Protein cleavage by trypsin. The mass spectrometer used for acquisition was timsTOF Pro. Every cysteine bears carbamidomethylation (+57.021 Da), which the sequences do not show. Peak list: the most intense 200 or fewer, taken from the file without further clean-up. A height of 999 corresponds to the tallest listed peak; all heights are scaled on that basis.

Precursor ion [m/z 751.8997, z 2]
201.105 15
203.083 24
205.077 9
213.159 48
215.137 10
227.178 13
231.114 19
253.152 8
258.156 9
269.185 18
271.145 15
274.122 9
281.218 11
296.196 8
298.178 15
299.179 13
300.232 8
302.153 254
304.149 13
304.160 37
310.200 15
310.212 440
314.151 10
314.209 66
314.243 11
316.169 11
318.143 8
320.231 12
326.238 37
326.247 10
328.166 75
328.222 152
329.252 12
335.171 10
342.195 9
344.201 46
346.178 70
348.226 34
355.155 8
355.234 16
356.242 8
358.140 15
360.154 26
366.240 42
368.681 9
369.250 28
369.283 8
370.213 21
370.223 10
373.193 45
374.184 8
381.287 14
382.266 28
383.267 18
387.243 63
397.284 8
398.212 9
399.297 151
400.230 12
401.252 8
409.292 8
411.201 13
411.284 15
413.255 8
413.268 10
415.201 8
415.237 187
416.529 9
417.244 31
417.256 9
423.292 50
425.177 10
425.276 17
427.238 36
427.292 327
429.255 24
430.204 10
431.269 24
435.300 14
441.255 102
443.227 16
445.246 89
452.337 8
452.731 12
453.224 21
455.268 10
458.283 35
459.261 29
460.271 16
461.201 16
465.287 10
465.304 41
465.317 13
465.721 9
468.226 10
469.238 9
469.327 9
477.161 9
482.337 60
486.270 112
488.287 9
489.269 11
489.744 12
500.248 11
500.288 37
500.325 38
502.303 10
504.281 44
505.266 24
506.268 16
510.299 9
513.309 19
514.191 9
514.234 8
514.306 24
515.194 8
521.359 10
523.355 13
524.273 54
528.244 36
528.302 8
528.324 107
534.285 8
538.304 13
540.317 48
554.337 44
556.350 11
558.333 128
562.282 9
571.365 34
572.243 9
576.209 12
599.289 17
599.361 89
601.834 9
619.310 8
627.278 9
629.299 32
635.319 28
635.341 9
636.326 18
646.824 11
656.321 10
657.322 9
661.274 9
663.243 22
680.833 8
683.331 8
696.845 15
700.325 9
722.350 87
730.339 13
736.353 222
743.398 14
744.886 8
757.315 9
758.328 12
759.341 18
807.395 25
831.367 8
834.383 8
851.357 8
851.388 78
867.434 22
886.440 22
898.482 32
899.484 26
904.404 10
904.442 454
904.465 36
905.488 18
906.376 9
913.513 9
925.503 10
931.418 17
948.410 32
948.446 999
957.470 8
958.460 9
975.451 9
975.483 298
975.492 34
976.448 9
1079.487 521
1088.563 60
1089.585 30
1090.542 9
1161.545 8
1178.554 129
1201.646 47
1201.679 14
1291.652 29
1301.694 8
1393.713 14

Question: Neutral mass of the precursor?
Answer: 1501.785 Da, which is the difference m/z − 1.00728 multiplied by 2.

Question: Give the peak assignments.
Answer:
- b_2, 203.083
- b_3, 302.153
- internal-VLI, 326.247
- internal-MVL, 344.201
- internal-PDF, 360.154
- a_4, 387.243
- internal-VLIA, 397.284
- b_4, 415.237
- y_8++, 452.731
- internal-PDFT, 461.201
- a_5, 500.325
- y_4, 524.273
- internal-PAPDF, 528.244
- b_5, 528.324
- a_6, 571.365
- b_6, 599.361
- internal-PAPDFT, 629.299
- y_6, 736.353
- precursor-NH3++, 743.398
- y_7, 807.395
- y_8-H2O, 886.440
- y_8, 904.442
- y_9-H2O, 957.470
- y_9-NH3, 958.460
- y_9, 975.483
- y_10, 1088.563
- y_11, 1201.646

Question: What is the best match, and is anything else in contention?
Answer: AMVLIAPAPDFTEK (99%)

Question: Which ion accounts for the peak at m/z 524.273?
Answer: Identity of m/z 524.273: y_4 - the last 4 residues (FTEK), charge 1+.

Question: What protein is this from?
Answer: Palmitoyl-protein thioesterase ABHD10, mitochondrial (CCNA_01105, A0A0H3C5J8), residues 121 to 134.

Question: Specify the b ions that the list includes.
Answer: b2, b3, b4, b5 and b6.